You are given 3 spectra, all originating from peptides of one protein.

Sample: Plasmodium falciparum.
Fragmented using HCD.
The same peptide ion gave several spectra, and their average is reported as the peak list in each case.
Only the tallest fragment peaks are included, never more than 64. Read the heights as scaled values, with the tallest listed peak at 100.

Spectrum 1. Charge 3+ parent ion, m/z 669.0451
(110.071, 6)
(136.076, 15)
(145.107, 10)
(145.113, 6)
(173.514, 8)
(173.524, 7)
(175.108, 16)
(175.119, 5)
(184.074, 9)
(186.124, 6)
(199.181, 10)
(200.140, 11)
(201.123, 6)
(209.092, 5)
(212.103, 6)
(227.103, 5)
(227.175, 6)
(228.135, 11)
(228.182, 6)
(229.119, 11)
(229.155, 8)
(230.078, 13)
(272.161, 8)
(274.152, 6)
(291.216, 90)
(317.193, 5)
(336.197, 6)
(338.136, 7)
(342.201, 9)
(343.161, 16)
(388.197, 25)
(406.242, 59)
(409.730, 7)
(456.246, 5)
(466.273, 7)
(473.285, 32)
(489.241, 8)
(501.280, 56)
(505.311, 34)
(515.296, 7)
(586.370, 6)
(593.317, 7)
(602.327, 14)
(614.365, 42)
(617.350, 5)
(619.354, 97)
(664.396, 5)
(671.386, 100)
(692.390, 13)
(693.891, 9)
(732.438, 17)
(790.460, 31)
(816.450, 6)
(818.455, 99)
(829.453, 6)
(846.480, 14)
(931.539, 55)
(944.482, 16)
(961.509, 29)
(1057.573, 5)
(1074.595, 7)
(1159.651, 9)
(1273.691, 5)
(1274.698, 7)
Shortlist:
1) [+144.1021]-ENILGFLIDNINVDK[+144.1021] (confidence 99%)
Peak labels: 291.216 [y(1) +K[+144.1021]] | 406.242 [y(2) +D] | 505.311 [y(3) +V] | 619.354 [y(4) +N] | 732.438 [y(5) +I] | 846.480 [y(6) +N] | 961.509 [y(7) +D] | 1074.595 [y(8) +I] | 274.152 [b(1) +[+144.1021]-E] | 388.197 [b(2) +N] | 501.280 [b(3) +I] | 614.365 [b(4) +L] | 671.386 [b(5) +G] | 818.455 [b(6) +F] | 931.539 [b(7) +L] | 1159.651 [b(9) +ID] | 1273.691 [b(10) +N] | 602.327 [y(4)-17] | 829.453 [y(6)-17] | 944.482 [y(7)-17] | 1057.573 [y(8)-17] | 473.285 [a(3)] | 586.370 [a(4)] | 790.460 [a(6)] | 199.181 [int IL-28] | 200.140 [int NI-28] | 201.123 [int ID-28] | 227.175 [int IL] | 228.135 [int NI] | 229.119 [int ID] | 230.078 [int DN] | 342.201 [int LID] | 343.161 [int IDN] | 456.246 [int LIDN] | 145.107 [whole tag] | 1274.698 [b(10) isotope]

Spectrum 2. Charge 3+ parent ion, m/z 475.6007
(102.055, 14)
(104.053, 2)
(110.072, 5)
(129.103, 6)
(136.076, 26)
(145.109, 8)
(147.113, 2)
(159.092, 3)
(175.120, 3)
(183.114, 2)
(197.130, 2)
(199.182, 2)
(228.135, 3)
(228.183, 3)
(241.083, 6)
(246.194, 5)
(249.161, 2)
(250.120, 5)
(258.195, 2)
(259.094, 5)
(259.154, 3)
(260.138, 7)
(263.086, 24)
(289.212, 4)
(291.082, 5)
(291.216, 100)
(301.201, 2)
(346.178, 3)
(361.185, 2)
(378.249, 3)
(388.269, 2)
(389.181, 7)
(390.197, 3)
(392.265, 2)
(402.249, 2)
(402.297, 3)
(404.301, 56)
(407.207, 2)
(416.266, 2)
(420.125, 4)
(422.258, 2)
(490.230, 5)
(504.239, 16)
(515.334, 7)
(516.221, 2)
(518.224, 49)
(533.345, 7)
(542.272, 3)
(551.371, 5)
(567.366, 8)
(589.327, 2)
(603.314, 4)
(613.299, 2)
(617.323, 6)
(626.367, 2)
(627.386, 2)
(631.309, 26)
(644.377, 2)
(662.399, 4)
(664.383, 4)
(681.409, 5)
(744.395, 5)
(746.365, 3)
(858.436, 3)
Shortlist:
1) [+144.1021]-DEEILNYLK[+144.1021] (confidence 99%)
Peak labels: 291.216 [y(1) +K[+144.1021]] | 404.301 [y(2) +L] | 567.366 [y(3) +Y] | 681.409 [y(4) +N] | 260.138 [b(1) +[+144.1021]-D] | 389.181 [b(2) +E] | 518.224 [b(3) +E] | 631.309 [b(4) +I] | 744.395 [b(5) +L] | 858.436 [b(6) +N] | 664.383 [y(4)-17] | 613.299 [b(4)-18] | 361.185 [a(2)] | 490.230 [a(3)] | 603.314 [a(4)] | 228.135 [int LN] | 241.083 [int EE-18] | 259.094 [int EE] | 102.055 [imm(E)] | 136.076 [imm(Y)] | 145.109 [whole tag]

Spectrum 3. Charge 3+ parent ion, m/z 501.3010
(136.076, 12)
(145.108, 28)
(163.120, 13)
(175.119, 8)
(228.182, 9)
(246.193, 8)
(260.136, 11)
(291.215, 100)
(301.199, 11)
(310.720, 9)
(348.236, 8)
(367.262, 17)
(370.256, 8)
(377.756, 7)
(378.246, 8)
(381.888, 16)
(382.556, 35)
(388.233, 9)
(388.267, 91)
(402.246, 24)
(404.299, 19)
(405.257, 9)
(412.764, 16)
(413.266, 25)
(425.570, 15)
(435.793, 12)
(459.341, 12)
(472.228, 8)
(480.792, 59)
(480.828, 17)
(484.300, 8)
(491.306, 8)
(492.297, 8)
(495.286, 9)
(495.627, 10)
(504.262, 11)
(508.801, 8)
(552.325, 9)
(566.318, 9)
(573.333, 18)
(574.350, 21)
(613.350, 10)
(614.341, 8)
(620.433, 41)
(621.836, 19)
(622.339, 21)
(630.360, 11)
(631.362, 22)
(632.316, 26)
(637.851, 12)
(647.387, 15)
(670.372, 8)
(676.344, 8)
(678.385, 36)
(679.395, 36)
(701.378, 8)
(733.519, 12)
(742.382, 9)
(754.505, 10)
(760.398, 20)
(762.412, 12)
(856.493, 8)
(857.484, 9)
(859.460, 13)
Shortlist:
1) [+144.1021]-DMIQHIGK[+144.1021]K[+144.1021] (confidence 99%)
Peak labels: 291.215 [y(1) +K[+144.1021]] | 620.433 [y(3) +GK[+144.1021]] | 310.720 [y(3)^2] | 733.519 [y(4) +I] | 367.262 [y(4)^2] | 435.793 [y(5)^2 +H] | 260.136 [b(1) +[+144.1021]-D] | 504.262 [b(3) +MI] | 632.316 [b(4) +Q] | 491.306 [y(6)-17^2] | 495.627 [parent-17^3] | 492.297 [int IQHI] | 145.108 [whole tag]

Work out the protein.
Structural maintenance of chromosomes protein 3 homolog (PFD0685c, Q8I1U7).

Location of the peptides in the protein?
DEEILNYLK (147-155), ENILGFLIDNINVDK (505-519), DMIQHIGKK (990-998).

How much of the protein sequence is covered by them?
33 of 1193 residues, which is 3%.